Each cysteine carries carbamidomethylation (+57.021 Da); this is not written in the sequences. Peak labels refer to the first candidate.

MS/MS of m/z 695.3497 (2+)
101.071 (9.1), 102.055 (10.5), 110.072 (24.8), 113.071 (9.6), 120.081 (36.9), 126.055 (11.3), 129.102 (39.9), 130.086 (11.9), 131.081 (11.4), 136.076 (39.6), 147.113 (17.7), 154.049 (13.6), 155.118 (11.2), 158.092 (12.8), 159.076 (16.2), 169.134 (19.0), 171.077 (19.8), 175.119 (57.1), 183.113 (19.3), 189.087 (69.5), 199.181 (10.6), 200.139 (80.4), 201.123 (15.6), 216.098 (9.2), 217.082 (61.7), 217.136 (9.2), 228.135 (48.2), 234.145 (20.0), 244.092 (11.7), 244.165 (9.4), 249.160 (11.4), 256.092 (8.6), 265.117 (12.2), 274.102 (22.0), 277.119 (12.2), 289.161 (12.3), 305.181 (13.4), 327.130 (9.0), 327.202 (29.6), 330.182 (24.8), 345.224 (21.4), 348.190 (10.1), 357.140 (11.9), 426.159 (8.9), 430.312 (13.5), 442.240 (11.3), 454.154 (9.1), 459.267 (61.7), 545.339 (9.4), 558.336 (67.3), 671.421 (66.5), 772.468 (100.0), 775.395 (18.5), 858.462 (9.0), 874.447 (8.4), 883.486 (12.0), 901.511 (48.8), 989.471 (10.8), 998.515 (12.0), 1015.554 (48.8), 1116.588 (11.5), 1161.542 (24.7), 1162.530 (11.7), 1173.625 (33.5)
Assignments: [(175.119, "y1"), (345.224, "y3"), (459.267, "y4"), (558.336, "y5"), (671.421, "y6"), (772.468, "y7"), (901.511, "y8"), (1015.554, "y9"), (1173.625, "y11"), (217.082, "b2"), (274.102, "b3"), (158.092, "y1-NH3"), (442.240, "y4-NH3"), (256.092, "b3-H2O"), (357.140, "b4-H2O"), (189.087, "a2"), (131.081, "int GT-CO"), (159.076, "int GT"), (216.098, "int TN"), (244.092, "int NE"), (327.202, "int LVN"), (102.055, "E immonium")]
Candidate: SEGTNETLVNGIR
P(correct): 0.99
Calculated mass: 1388.6896 Da | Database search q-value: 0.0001 | Source protein: Pyridoxamine 5'-phosphate oxidase N-terminal domain-containing protein (NCU00590, Q7SI61) | Residues the ladder does not order: S1-E2, G11-I12

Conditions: Species: Neurospora crassa. Sample details: strain: FGSC 2489; genotype: wild type; medium: Vogel's salts, pre-grown on 2% sucrose; treatment: glucomannodextrins; dose: 2 mM; time: 2 minute. Protease used: trypsin. Instrument used: Q Exactive.